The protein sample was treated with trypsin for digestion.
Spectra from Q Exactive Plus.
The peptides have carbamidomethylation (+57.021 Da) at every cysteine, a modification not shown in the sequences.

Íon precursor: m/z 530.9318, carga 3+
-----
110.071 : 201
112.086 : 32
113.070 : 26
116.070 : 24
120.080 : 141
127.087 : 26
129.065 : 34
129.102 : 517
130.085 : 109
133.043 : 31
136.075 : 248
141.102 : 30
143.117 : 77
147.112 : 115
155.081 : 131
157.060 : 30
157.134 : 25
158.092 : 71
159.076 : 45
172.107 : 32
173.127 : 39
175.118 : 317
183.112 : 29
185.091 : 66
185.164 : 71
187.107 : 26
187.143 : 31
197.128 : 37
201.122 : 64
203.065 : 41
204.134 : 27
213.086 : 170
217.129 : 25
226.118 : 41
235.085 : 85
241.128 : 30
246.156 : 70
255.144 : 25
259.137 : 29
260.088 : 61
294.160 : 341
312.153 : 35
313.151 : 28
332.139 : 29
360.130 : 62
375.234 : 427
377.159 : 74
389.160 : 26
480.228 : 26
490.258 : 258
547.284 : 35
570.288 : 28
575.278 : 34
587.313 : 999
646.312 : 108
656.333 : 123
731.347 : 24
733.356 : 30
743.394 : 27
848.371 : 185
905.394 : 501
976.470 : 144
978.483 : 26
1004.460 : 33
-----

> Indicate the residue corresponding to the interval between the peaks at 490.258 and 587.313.
The observed gap, 97.055, agrees with the residue mass of proline (P), 97.053.

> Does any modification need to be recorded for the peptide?
Negative.

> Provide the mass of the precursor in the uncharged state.
The value is 1589.774 Da, the product of (m/z − 1.00728) and 3.

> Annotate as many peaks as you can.
112.086 -> imm. R-NH3 | 158.092 -> y1-NH3 | 159.076 -> int. AS | 173.127 -> int. VT-CO | 175.118 -> y1 | 183.112 -> int. VT-H2O | 185.091 -> int. PD-CO | 197.128 -> int. VP | 201.122 -> int. VT | 203.065 -> int. SD | 213.086 -> int. PD | 241.128 -> b2-NH3 | 259.137 -> y2-NH3 | 260.088 -> int. SDG | 294.160 -> y5²⁺ | 312.153 -> int. VPD | 375.234 -> y3 | 490.258 -> y4 | 547.284 -> a5 | 570.288 -> y5-NH3 | 575.278 -> b5 | 587.313 -> y5 | 646.312 -> b6 | 848.371 -> b8 | 905.394 -> b9 | 976.470 -> a10 | 1004.460 -> b10

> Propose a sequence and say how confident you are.
TRESTASDGVPDVTR
Estimated probability: 0.90

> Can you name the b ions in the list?
b5, b6, b8, b9 and b10.

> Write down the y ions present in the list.
y1, y3, y4 and y5.

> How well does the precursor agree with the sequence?
The error is +5.7 ppm relative to the theoretical m/z of 530.9288.

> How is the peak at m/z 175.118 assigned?
m/z 175.118 = y1; the last residue (R), charge 1+.